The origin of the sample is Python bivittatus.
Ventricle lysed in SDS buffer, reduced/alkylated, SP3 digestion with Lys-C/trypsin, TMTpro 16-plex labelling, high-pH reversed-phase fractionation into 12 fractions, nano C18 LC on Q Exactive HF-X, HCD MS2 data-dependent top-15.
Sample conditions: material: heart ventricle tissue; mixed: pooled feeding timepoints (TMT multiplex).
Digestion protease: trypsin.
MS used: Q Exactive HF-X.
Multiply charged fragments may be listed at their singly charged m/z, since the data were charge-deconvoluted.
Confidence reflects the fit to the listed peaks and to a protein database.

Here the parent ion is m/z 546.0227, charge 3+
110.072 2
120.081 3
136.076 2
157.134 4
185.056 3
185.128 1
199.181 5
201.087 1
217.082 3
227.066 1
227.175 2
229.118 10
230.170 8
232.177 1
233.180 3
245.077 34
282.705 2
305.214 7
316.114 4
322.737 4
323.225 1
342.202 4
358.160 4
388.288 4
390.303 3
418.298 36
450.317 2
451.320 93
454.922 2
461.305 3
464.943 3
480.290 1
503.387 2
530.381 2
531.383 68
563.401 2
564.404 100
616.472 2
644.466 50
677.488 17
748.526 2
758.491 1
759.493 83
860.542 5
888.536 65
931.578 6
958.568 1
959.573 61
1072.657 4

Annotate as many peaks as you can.
mz,ion
451.320,y1 +K(tmtpro)
564.404,y2 +L
282.705,y2^2+
677.488,y3 +I
748.526,y4 +A
418.298,b1 +(tmtpro)-L
531.383,b2 +L
644.466,b3 +I
759.493,b4 +D
888.536,b5 +E
959.573,b6 +A
1072.657,b7 +I
860.542,y5-NH3
390.303,a1
503.387,a2
616.472,a3
931.578,a6
157.134,int AI-CO
185.128,int AI
199.181,int LI-CO
201.087,int EA
217.082,int DE-CO
227.066,int DE-H2O
227.175,int LI
229.118,int ID
245.077,int DE
316.114,int DEA
342.202,int LID
358.160,int IDE
305.214,intact tag

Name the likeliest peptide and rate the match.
{"(tmtpro)-LLIDEAILK(tmtpro)": "99%"}

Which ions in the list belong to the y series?
y1, y2, y3 and y4.

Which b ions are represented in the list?
b1, b2, b3, b4, b5, b6 and b7.